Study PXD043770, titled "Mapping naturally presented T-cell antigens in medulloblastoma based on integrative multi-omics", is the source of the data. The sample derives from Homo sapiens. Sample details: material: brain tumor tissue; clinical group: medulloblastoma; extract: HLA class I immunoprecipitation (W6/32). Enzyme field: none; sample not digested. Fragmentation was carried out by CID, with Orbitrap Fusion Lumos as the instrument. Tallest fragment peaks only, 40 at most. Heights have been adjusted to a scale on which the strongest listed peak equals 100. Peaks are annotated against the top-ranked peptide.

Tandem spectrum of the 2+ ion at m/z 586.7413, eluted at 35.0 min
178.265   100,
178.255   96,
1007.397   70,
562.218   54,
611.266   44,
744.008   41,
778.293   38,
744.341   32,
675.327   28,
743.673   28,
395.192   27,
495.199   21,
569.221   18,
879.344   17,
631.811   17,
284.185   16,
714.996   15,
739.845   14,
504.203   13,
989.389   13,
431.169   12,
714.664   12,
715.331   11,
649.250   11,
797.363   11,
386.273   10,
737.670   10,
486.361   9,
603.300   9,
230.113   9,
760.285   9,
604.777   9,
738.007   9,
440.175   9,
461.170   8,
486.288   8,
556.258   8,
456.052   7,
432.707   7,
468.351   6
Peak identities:
ion	m/z
y3	395.192
y5	611.266
b4	461.170
b5	562.218
b6	649.250
b7	778.293
b8	879.344
b9	1007.397
b7-H2O	760.285
b9-H2O	989.389
Proposed peptides:
#1 SPM(+15.99)ETSETQF | very high
Mods: oxidation on M3; Chemical formula: C48H73N11O21S; Calculated mass: 1171.4703 Da; Backbone bonds with an ion: 6 of 9; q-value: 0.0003; Protein: Myocardin-related transcription factor B (MRTFB, Q9ULH7); Location: 1020-1029; Order taken from the database: S1-E4